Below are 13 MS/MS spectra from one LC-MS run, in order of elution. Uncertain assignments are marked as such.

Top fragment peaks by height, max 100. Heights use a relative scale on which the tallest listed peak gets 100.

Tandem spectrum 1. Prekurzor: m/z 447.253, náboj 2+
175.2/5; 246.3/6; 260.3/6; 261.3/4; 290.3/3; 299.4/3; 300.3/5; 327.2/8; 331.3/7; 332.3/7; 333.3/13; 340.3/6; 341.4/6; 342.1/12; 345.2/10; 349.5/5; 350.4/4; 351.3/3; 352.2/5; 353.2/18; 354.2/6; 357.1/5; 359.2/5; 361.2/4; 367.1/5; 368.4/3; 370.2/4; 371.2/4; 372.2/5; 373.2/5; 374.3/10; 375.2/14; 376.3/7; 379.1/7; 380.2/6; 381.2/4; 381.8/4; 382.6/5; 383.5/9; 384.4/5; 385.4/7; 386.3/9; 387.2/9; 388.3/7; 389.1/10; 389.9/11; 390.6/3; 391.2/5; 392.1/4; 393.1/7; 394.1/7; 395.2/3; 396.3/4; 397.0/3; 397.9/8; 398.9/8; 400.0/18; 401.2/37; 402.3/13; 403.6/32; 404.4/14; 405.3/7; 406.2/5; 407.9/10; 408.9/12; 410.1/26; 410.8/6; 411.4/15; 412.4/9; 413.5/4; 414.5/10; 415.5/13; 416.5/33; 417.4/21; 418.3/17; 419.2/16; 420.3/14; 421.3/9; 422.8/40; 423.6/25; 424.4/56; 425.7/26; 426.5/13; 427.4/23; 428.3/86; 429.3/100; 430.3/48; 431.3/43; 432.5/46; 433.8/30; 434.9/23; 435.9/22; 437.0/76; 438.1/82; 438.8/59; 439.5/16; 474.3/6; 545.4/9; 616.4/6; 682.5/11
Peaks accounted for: no assignments
Peptide candidates: no peptide assigned
Observed mass: 892.491 Da

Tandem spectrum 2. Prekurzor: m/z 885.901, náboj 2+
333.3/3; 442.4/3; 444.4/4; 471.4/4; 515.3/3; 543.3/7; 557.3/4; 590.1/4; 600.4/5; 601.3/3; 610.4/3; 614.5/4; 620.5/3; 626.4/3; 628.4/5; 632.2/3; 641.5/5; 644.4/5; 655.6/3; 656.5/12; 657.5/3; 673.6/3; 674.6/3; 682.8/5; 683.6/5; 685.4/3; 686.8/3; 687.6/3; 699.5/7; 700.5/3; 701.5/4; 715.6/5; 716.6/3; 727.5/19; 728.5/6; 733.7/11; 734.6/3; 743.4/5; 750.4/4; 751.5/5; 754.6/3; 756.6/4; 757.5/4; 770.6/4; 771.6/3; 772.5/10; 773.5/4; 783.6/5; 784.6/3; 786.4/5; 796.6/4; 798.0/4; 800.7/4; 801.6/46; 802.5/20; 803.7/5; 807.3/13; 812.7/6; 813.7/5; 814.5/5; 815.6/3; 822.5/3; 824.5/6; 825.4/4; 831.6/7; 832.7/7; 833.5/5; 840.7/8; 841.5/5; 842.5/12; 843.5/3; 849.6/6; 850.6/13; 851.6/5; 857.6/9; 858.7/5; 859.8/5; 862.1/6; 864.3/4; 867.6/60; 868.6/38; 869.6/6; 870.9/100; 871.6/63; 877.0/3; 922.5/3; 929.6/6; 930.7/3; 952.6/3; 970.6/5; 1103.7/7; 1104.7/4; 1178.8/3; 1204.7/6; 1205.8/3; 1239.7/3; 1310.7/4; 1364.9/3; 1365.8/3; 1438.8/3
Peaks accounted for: 801.6 = y7 | 802.5 = y7 isotope | 850.6 = y14^2+ | 807.3 = y13^2+ | 842.5 = b7 | 733.7 = y12^2+ | 1103.7 = y9 | 1204.7 = y10 | 929.6 = y8 | 824.5 = b7-18 | 783.6 = y7-18 | 970.6 = b8 | 1310.7 = b11 | 1104.7 = y9 isotope | 930.7 = y8 isotope | 843.5 = b7 isotope | 1205.8 = y10 isotope | 333.3 = y3 | 952.6 = b8-18 | 1438.8 = b12
Peptide candidates:
1. ASFTC[Carbamidomethyl]TC[Propionamide]KPGWQGEK, probability 90%
Observed mass: 1769.787 Da; Residues whose order the peaks leave open: T4-C5, P9-W11, G13-K15

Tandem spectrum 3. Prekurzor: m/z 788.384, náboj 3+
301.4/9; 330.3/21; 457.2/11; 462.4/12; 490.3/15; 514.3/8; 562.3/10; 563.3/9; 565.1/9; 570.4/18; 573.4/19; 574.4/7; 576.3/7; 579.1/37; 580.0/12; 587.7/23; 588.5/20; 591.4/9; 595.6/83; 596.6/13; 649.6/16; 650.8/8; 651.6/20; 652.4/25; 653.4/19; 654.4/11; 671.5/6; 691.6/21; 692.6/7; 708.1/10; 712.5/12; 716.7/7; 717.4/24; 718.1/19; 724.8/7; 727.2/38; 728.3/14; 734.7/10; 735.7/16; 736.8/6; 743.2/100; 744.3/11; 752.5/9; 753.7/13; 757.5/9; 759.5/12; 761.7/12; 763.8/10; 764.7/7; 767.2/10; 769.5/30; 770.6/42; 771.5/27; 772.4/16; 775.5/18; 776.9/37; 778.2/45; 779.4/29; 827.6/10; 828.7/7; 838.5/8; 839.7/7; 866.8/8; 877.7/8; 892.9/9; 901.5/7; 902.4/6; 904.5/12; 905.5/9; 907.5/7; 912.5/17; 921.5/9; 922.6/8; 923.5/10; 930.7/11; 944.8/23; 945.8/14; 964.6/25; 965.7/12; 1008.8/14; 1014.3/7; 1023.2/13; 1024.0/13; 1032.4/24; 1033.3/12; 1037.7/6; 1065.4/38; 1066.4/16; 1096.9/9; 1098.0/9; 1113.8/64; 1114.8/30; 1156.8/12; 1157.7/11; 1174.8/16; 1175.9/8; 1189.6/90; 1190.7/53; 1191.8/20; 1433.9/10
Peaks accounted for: 743.2 = y20^3+ | 1189.6 = y11 | 595.6 = y11^2+ | 1113.8 = y20^2+ | 1190.7 = y11 isotope | 778.2 = y7 | 1065.4 = y19^2+ | 579.1 = b10-18^2+ | 779.4 = y7 isotope | 964.6 = y9 | 1032.4 = b18^2+ | 717.4 = y13^2+ | 330.3 = b3-18 | 691.6 = y6 or b12-18^2+ | 573.4 = b5 | 912.5 = b8-18 | 1174.8 = b10 | 1008.8 = y18^2+ | 965.7 = y9 isotope | 930.7 = b8 | 1433.9 = y13 | 562.3 = y5 | 301.4 = y3 | 877.7 = y8 | 1175.9 = b10 isotope | 838.5 = y15^2+ | 574.4 = b5 isotope | 901.5 = b16^2+ | 671.5 = b6-17
Peptide candidates:
1. HPLKPDNQPFPQSVSESC[Propionamide]PGK, probability 75%
Observed mass: 2362.130 Da

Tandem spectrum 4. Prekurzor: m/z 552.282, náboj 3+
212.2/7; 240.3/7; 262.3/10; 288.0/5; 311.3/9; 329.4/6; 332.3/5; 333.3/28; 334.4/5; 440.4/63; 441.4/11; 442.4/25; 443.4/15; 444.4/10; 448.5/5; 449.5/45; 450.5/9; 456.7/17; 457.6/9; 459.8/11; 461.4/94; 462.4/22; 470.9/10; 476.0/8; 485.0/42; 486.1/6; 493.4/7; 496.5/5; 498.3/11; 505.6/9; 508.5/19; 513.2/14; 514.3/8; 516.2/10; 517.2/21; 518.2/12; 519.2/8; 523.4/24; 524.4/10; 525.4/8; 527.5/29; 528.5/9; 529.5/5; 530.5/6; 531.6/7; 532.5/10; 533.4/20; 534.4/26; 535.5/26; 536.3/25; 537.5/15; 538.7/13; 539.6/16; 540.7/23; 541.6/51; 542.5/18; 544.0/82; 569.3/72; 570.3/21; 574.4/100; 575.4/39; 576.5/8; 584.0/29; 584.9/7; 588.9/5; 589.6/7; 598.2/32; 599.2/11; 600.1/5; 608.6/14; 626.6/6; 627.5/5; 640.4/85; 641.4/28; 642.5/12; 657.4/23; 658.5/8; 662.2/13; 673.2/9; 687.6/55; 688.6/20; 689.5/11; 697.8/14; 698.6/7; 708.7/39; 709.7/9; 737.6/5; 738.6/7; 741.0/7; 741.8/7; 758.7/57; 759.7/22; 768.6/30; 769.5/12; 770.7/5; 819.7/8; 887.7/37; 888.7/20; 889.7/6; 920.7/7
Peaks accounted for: 574.4 = y5 | 461.4 = y4 | 640.4 = b6 | 544.0 = y10^2+ | 569.3 = b5 | 440.4 = b4 or b8-18^2+ | 758.7 = y7 | 687.6 = y6 | 541.6 = b10^2+ | 449.5 = b8^2+ | 485.0 = b9^2+ | 708.7 = y13^2+ | 575.4 = y5 isotope | 887.7 = y8 | 598.2 = b11^2+ | 768.6 = b7 | 333.3 = y3 | 641.4 = b6 isotope | 462.4 = y4 isotope | 759.7 = y7 isotope | 570.3 = b5 isotope | 688.6 = y6 isotope | 888.7 = y8 isotope | 508.5 = y9^2+ | 608.6 = y11^2+ | 697.8 = b13^2+ | 662.2 = b12^2+ | 769.5 = b7 isotope | 262.3 = y2 | 311.3 = b3 | 673.2 = y12^2+ | 240.3 = b2 | 212.2 = a2
Peptide candidates:
1. QE[Dehydrated]AEEAKEALLQASR, probability 50%
2. QEAEE[Dehydrated]AKEALLQASR, probability 15%
3. QEAEEAKE[Dehydrated]ALLQASR, probability 10%
4. QEAE[Dehydrated]EAKEALLQASR, probability 10%
Observed mass: 1653.824 Da

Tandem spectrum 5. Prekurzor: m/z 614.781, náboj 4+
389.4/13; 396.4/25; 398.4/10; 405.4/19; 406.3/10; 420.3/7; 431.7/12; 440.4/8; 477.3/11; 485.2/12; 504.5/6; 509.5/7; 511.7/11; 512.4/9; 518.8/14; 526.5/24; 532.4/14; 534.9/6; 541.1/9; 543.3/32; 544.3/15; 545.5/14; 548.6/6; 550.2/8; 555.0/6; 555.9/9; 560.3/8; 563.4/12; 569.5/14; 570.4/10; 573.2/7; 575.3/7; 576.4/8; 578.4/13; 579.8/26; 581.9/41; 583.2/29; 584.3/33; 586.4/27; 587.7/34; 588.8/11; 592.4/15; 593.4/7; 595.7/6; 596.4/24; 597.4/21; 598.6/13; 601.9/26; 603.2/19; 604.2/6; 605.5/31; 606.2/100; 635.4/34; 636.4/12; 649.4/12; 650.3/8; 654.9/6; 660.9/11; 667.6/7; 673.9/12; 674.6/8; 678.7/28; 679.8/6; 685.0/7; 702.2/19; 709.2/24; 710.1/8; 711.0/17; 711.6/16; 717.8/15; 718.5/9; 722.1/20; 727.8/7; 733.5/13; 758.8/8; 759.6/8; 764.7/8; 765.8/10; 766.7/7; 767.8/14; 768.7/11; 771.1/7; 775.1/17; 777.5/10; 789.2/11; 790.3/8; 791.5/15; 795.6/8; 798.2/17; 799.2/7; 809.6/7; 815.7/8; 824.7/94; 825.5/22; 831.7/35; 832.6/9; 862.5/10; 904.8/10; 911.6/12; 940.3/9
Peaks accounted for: 824.7 = b14^2+ | 635.4 = y6 | 767.8 = b13^2+ | 578.4 = y5 | 636.4 = y6 isotope | 477.3 = y4 | 862.5 = y15^2+ or b7 | 674.6 = y12^2+ | 560.3 = y5-18
Peptide candidates:
1. DC[Carbamidomethyl]KDVDEC[Carbamidomethyl]SLKPSIC[Propionamide]GTAVC[Carbamidomethyl]K, probability 75%
Observed mass: 2455.095 Da

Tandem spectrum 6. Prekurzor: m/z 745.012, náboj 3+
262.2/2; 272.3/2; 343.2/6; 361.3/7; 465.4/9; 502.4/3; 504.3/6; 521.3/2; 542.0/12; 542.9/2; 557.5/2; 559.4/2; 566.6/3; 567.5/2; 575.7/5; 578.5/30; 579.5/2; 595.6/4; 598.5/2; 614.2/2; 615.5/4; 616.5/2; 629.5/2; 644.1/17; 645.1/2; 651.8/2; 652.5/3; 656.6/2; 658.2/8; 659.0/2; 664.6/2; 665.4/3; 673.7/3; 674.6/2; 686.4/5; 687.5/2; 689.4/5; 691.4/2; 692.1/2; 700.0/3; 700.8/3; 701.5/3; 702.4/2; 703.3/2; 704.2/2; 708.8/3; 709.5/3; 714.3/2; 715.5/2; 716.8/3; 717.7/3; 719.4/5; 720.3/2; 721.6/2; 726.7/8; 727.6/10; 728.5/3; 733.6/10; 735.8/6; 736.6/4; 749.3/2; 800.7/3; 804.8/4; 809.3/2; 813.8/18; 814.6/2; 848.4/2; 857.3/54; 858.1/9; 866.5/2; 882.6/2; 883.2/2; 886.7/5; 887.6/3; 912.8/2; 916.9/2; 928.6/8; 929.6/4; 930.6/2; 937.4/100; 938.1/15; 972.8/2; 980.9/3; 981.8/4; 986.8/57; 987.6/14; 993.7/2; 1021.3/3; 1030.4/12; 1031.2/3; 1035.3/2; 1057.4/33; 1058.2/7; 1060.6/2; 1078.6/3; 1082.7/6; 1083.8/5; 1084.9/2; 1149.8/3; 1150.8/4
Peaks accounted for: 937.4 = y16^2+ | 986.8 = y17^2+ | 857.3 = y15^2+ | 578.5 = y10^2+ | 813.8 = y14^2+ | 644.1 = y11^2+ or b11-18^2+ | 1030.4 = y18^2+ or b18^2+ | 465.4 = y8^2+ | 361.3 = b3 | 504.3 = y4 | 343.2 = b3-18 | 1078.6 = b9 | 262.2 = b2
Peptide candidates:
1. C[Propionamide]SVC[Carbamidomethyl]SEPIMPEPGRDETVR, probability 75%
Observed mass: 2232.014 Da

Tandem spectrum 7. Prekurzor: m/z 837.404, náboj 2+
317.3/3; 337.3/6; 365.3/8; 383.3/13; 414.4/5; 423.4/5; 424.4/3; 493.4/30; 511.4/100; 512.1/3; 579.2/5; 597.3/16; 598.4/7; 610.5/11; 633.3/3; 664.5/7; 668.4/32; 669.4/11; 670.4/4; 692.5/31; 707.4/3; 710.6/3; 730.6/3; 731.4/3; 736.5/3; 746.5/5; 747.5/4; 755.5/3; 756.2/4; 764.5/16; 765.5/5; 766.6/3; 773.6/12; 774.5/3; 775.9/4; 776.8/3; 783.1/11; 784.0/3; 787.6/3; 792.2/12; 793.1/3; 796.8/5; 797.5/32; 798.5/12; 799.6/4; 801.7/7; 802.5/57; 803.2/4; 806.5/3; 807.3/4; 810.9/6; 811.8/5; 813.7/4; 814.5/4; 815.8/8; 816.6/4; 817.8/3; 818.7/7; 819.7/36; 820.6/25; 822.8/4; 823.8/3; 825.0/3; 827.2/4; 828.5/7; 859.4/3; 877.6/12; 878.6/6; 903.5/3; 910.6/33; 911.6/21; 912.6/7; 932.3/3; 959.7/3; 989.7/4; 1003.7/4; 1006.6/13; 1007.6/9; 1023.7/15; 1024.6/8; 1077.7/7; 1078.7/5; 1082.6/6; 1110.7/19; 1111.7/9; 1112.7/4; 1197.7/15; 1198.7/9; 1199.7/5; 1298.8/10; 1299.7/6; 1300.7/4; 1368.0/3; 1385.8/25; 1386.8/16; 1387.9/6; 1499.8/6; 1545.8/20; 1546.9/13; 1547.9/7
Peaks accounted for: 910.6 = y7 | 797.5 = y6 | 668.4 = y5 | 1385.8 = y12 | 911.6 = y7 isotope | 1545.8 = y13 | 1110.7 = y9 | 597.3 = y4 | 1386.8 = y12 isotope | 764.5 = b7 | 1197.7 = y10 | 1023.7 = y8 | 1006.6 = b9 | 1546.9 = y13 isotope | 877.6 = b8 | 798.5 = y6 isotope | 773.6 = y13^2+ | 669.4 = y5 isotope | 1298.8 = y11 | 1198.7 = y10 isotope | 1111.7 = y9 isotope | 1007.6 = b9 isotope | 1024.6 = y8 isotope | 1077.7 = b10 | 598.4 = y4 isotope | 828.5 = precursor-18^2+ | 1299.7 = y11 isotope | 1499.8 = b13 | 878.6 = b8 isotope | 746.5 = b7-18 | 423.4 = y3 | 765.5 = b7 isotope | 1078.7 = b10 isotope | 633.3 = b6-18 | 736.5 = a7
Peptide candidates:
1. KC[Carbamidomethyl]STSSLLEAC[Propionamide]TFR, probability 75%
Observed mass: 1672.793 Da

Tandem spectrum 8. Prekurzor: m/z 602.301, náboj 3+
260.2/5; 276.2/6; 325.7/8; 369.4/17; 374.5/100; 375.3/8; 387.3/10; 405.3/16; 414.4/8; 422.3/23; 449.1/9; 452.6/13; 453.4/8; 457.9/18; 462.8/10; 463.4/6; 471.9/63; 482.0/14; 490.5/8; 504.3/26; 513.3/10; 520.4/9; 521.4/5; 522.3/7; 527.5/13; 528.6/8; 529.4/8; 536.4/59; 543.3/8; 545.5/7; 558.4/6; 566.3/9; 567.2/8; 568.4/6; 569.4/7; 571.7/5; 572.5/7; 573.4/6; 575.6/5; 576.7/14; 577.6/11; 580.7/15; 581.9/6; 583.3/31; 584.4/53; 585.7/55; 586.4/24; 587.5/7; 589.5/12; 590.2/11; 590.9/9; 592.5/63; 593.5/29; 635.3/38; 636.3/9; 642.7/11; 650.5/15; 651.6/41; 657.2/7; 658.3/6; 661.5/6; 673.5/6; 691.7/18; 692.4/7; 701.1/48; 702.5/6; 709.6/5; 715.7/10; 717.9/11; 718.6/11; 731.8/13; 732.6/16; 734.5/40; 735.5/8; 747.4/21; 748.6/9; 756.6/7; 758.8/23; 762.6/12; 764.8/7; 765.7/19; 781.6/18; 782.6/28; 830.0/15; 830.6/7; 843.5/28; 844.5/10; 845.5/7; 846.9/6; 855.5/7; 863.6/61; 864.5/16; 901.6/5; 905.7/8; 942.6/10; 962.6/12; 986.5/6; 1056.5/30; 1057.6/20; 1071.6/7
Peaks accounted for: 471.9 = b9^2+ | 863.6 = y7 | 536.4 = b10^2+ | 585.7 = b11^2+ | 701.1 = b13^2+ | 651.6 = b12^2+ | 734.5 = y6 | 635.3 = y5 | 843.5 = b8 | 504.3 = y4 | 422.3 = b8^2+ | 765.7 = b14^2+ | 864.5 = y7 isotope | 405.3 = y3 | 830.0 = b15^2+ | 482.0 = y8^2+ | 962.6 = y8 | 942.6 = b9 | 844.5 = b8 isotope | 387.3 = y3-18 | 636.3 = y5 isotope | 414.4 = b4 | 453.4 = b5-18 | 735.5 = y6 isotope | 1071.6 = b10 | 276.2 = y2
Peptide candidates:
1. RGSIGEN[Deamidated]QVEVMVEEK, probability 75%
2. RGSIGENQ[Deamidated]VEVMVEEK, probability 10%
Observed mass: 1803.881 Da

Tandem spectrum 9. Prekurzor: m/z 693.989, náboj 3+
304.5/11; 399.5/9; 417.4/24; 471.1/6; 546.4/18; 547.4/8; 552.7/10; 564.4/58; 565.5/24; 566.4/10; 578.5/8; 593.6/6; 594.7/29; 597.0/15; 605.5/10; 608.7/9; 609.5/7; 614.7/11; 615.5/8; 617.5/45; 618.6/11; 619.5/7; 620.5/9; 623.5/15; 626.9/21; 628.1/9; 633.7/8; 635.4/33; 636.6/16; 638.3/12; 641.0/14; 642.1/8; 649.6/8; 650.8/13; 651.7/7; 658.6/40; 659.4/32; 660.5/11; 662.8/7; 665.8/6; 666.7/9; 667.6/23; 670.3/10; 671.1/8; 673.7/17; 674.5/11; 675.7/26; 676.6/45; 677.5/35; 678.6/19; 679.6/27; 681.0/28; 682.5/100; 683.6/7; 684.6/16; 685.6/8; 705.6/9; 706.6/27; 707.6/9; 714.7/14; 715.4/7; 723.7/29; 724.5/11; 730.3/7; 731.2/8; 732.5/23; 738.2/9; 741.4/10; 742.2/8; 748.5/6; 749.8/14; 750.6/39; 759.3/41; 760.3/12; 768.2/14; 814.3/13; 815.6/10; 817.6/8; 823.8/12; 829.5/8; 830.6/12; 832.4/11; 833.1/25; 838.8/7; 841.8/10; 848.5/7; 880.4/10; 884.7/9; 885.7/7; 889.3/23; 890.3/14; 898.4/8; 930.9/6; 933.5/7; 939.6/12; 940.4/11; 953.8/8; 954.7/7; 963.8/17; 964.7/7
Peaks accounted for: 564.4 = y4 | 617.5 = y11^2+ | 759.3 = b15^2+ | 635.4 = y5 | 706.6 = y6 | 565.5 = y4 isotope | 417.4 = y3 | 889.3 = y16^2+ or b17^2+ | 636.6 = y5 isotope | 623.5 = b12^2+ | 939.6 = y17^2+ | 707.6 = y6 isotope | 933.5 = y8-17 | 838.8 = y15^2+ | 748.5 = b7
Peptide candidates:
1. TTTTNTQVEGD[Dehydrated]DEAAFLER, probability 35%
2. TTTTNTQVE[Dehydrated]GDDEAAFLER, probability 15%
3. TTTTNTQVEGDD[Dehydrated]EAAFLER, probability 15%
4. TTTTNTQVEGDDE[Dehydrated]AAFLER, probability 10%
Observed mass: 2078.945 Da

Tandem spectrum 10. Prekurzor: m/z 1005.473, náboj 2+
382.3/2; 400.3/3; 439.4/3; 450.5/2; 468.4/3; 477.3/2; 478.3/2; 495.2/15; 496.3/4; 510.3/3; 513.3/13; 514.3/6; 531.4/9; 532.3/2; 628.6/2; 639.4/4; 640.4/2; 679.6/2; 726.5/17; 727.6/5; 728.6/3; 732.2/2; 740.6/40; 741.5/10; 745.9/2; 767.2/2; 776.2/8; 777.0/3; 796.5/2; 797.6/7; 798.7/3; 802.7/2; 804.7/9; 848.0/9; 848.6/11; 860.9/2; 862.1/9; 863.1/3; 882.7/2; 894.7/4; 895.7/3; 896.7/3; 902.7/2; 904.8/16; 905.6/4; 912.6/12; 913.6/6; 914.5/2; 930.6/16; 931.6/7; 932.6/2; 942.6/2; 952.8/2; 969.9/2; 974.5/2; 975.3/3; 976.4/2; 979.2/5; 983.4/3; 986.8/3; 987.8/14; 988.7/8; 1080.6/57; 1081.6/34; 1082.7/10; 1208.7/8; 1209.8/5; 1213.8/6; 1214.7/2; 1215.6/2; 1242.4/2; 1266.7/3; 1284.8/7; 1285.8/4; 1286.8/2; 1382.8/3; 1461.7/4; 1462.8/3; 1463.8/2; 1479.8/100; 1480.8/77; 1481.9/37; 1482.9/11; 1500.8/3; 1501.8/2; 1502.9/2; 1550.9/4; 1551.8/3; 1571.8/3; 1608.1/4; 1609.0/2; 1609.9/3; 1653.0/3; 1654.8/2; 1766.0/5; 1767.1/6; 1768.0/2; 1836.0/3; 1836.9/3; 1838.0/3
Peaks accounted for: 1479.8 = y12 | 1480.8 = y12 isotope | 1080.6 = y9 | 740.6 = y12^2+ | 1081.6 = y9 isotope | 726.5 = y6 | 904.8 = y16^2+ | 930.6 = b9 | 513.3 = b6-18 | 912.6 = b9-18 | 531.4 = b6 | 804.7 = y14^2+ | 848.0 = y15^2+ | 1208.7 = y10 | 797.6 = y7 | 931.6 = b9 isotope | 1284.8 = b12 | 1213.8 = b11 | 1209.8 = y10 isotope | 727.6 = y6 isotope | 1550.9 = y13 | 639.4 = y5 | 1285.8 = b12 isotope | 1836.9 = b17 isotope | 1266.7 = b12-18 | 1571.8 = b15 | 1836.0 = b17 | 510.3 = y4 | 1500.8 = b14 | 1551.8 = y13 isotope | 1382.8 = y11 | 439.4 = y3 | 798.7 = y7 isotope | 1501.8 = b14 isotope | 640.4 = y5 isotope | 532.3 = b6 isotope | 1214.7 = b11 isotope
Peptide candidates:
1. TTLSGAPC[Propionamide]QPWASEATYR, probability 90%
Observed mass: 2008.931 Da; Residues whose order the peaks leave open: P10-W11, T16-Y17

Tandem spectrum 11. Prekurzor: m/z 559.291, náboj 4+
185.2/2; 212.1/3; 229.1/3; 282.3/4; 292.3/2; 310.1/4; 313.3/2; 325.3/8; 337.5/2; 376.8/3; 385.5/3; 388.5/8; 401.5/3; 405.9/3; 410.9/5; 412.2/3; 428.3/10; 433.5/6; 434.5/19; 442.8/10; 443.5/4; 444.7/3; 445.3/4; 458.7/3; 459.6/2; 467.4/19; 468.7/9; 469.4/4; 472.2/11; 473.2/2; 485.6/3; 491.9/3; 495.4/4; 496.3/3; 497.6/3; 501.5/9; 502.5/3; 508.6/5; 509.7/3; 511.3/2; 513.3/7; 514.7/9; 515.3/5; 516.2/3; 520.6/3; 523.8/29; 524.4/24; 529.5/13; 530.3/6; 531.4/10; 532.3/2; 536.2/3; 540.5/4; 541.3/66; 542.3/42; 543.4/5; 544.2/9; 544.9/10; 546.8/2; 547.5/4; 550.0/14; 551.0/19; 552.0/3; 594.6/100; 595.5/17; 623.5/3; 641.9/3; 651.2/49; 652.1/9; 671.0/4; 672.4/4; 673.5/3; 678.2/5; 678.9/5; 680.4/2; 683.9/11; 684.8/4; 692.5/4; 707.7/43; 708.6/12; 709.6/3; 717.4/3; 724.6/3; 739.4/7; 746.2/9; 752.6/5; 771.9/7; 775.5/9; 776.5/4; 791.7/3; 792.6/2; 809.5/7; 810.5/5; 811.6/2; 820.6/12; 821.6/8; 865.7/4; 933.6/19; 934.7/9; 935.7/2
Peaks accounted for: 594.6 = y10^2+ | 651.2 = y11^2+ | 707.7 = y12^2+ or y18^3+ | 933.6 = b8 | 529.5 = b5 | 820.6 = b7 | 934.7 = b8 isotope | 501.5 = a5 | 821.6 = b7 isotope | 530.3 = b5 isotope | 692.5 = b6 | 185.2 = b2 | 313.3 = b3
Peptide candidates:
1. LAQSEYQLLADIIPEHHQ[Deamidated]K, probability 60%
2. LAQSEYQ[Deamidated]LLADIIPEHHQK, probability 5%
Observed mass: 2233.135 Da

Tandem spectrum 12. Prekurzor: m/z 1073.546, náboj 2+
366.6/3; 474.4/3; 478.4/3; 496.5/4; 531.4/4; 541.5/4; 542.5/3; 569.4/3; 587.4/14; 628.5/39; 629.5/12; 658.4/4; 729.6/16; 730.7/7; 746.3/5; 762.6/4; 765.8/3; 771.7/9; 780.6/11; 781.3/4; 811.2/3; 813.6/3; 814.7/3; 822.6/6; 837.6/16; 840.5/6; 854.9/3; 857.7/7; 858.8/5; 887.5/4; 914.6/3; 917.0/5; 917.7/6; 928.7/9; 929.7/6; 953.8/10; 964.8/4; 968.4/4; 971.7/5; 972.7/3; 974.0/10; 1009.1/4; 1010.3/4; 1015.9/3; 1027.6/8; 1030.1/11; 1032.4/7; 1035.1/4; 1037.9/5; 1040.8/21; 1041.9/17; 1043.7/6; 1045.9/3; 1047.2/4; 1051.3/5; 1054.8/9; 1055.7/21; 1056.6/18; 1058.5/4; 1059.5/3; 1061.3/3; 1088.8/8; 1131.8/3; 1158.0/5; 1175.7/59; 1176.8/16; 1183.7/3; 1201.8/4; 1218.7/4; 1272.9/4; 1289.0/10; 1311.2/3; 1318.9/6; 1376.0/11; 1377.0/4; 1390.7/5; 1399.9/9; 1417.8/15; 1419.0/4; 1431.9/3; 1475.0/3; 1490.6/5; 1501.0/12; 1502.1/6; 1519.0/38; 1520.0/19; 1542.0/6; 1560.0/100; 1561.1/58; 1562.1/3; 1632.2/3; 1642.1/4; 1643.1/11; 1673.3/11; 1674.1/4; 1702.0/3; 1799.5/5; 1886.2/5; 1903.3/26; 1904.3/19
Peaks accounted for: 1560.0 = y14 | 1175.7 = y10 | 1561.1 = y14 isotope | 628.5 = y5 | 1519.0 = b14 | 1903.3 = b17 | 1040.8 = b10-18 | 1520.0 = b14 isotope | 1904.3 = b17 isotope | 1041.9 = b10-18 isotope | 1176.8 = y10 isotope | 729.6 = y6 | 1417.8 = b13 | 587.4 = b5 | 629.5 = y5 isotope | 1501.0 = b14-18 | 1376.0 = y12 | 780.6 = y14^2+ | 1030.1 = y18^2+ | 1673.3 = y15 | 1289.0 = y11 | 953.8 = b9-18 | 771.7 = b7 | 1399.9 = b13-18 | 928.7 = y8 | 1088.8 = y9 | 730.7 = y6 isotope | 857.7 = y7 | 929.7 = y8 isotope | 1542.0 = y14-18 | 1886.2 = b17-17 | 971.7 = b9 | 1419.0 = b13 isotope | 1674.1 = y15 isotope | 1377.0 = y12 isotope | 1218.7 = b11 | 531.4 = y4 | 972.7 = b9 isotope | 569.4 = b5-18 | 474.4 = b4
Peptide candidates:
1. SLLC[Carbamidomethyl]LPSSISC[Carbamidomethyl]AQTPC[Propionamide]IPK, probability 70%
Observed mass: 2145.077 Da

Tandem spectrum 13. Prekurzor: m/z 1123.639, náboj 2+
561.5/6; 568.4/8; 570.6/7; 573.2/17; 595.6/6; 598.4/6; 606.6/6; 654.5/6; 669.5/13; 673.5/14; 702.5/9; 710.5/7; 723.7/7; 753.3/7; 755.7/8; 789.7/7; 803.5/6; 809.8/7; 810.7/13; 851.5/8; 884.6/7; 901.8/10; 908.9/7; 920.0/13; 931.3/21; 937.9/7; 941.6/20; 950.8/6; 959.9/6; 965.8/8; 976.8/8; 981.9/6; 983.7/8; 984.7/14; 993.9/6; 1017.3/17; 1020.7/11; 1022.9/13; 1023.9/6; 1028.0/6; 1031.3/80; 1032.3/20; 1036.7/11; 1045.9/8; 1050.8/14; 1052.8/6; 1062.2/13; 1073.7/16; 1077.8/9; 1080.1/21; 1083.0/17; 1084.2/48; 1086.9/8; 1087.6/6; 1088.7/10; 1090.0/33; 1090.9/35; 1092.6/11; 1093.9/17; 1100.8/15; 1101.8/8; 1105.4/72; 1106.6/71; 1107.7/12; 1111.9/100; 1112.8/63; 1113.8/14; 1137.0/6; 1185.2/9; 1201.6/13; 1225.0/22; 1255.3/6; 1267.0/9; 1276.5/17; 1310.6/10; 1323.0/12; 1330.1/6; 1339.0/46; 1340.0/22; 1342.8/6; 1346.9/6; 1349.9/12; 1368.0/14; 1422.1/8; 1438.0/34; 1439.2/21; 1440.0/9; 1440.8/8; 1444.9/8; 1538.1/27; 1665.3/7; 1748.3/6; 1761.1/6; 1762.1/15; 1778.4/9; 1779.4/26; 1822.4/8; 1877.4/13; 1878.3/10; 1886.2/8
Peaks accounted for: 1111.9 = y9 | 1031.3 = y18^2+ | 1112.8 = y9 isotope | 1339.0 = y11 | 1438.0 = y12 | 1225.0 = y10 | 1340.0 = y11 isotope | 1439.2 = y12 isotope | 1093.9 = y9-18 | 673.5 = y5 | 1877.4 = y16 | 1022.9 = b10 | 1878.3 = y16 isotope | 901.8 = y7 | 1778.4 = y15 | 1444.9 = b14 | 710.5 = b7 | 1665.3 = y14 | 908.9 = b9 | 809.8 = b8 | 884.6 = y7-17 | 1023.9 = b10 isotope | 1761.1 = y15-17
Peptide candidates:
1. GQPSVLQVVNLPIVERPVC[Propionamide]K, probability 65%
Observed mass: 2245.263 Da

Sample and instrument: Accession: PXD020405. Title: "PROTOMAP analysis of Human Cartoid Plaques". This sample is of Homo sapiens origin. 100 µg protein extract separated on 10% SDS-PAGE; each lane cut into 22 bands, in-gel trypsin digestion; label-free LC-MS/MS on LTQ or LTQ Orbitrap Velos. Recorded for this sample: material: carotid atherosclerotic plaque tissue; clinical group: carotid atherosclerosis; method: SDS-PAGE in-gel tryptic digest, label-free LC-MS/MS; fraction: gel band 7. Enzyme used for proteolysis: trypsin. Tandem mass spectra were obtained by CID. Expect fragment mass errors of up to 0.5 m/z.